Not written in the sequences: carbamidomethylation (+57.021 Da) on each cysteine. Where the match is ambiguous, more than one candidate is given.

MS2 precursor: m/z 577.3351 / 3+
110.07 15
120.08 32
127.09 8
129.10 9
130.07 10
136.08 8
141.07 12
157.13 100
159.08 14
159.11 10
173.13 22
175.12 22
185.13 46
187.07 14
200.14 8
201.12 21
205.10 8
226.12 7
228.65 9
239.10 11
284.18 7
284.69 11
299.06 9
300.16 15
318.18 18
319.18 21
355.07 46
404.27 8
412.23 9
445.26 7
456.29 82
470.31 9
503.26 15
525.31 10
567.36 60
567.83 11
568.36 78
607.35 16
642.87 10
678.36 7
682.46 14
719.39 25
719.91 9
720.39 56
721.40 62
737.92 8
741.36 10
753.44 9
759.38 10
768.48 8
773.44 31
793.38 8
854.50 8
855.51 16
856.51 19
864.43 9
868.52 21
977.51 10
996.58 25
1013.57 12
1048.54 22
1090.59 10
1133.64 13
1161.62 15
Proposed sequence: ALADLLHQDAIIPALR (confident)
Chemical formula: C78H132N22O22
Calculated mass: 1728.9887 Da
Error: -3.0 ppm
Matched intensity: 35%
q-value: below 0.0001
Marked peaks: 110.07 H immonium, 157.13 a2, 175.12 y1, 185.13 b2, 228.65 y4^2+, 300.16 internal LAD, 456.29 y4, 682.46 y6, 737.92 y13^2+, 773.44 y14^2+, 868.52 y8, 977.51 b9, 996.58 y9, 1048.54 b10, 1133.64 y10, 1161.62 b11

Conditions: The proteins were cleaved with trypsin. The instrument was Orbitrap Exploris 480, and the fragmentation method was HCD.